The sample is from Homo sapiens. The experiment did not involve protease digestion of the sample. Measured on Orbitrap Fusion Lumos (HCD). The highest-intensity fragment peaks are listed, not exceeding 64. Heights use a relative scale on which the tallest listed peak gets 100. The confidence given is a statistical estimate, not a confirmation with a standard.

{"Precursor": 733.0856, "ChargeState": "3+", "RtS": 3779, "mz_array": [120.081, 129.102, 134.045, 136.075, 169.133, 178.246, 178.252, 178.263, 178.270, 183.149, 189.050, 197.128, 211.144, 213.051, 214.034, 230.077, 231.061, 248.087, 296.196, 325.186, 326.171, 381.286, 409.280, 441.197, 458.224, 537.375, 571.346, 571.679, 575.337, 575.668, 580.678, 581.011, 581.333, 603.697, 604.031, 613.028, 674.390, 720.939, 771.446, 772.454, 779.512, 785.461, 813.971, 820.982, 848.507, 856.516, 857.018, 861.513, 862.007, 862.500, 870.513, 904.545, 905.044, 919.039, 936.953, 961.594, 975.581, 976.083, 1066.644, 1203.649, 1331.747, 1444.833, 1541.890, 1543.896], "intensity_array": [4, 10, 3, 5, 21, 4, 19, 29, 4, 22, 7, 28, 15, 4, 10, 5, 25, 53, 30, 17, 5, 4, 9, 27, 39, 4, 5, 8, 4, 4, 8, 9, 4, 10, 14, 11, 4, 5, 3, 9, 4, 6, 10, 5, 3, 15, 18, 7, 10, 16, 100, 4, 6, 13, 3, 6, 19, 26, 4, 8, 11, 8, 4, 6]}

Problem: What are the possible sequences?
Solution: PVVIKNKTWKFVEGLPIND - near certain, 99%

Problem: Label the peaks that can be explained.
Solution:
120.08 imm(F)
134.05 y1
169.13 a2
183.15 internal LP-CO
197.13 b2
211.14 internal LP
230.08 y2-H2O
231.06 y2-NH3
248.09 y2
296.20 b3
325.19 internal PIN
381.29 a4
409.28 b4
441.20 y4-NH3
458.22 y4
537.38 b5
720.94 b12(2+)
779.51 b7
785.46 b13(2+)
813.97 b14(2+)
861.51 b15-H2O(2+)
862.01 b15-NH3(2+)
870.51 b15(2+)
919.04 b16(2+)
975.58 b17(2+)
976.08 b17(2+) iso1
1066.64 b9

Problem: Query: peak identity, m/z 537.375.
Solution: At m/z 537.375: b5, corresponding to the first 5 residues (PVVIK), charge 1+.

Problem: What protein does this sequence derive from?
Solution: Malate dehydrogenase, cytoplasmic (MDH1, P40925), residues 289 to 307.

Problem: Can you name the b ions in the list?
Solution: b2, b3, b4, b5, b7, b9, b12, b13, b14, b15, b16 and b17.

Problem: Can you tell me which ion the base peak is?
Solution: You are looking at b15(2+) at m/z 870.513, which corresponds to the first 15 residues (PVVIKNKTWKFVEGL), charge 2+.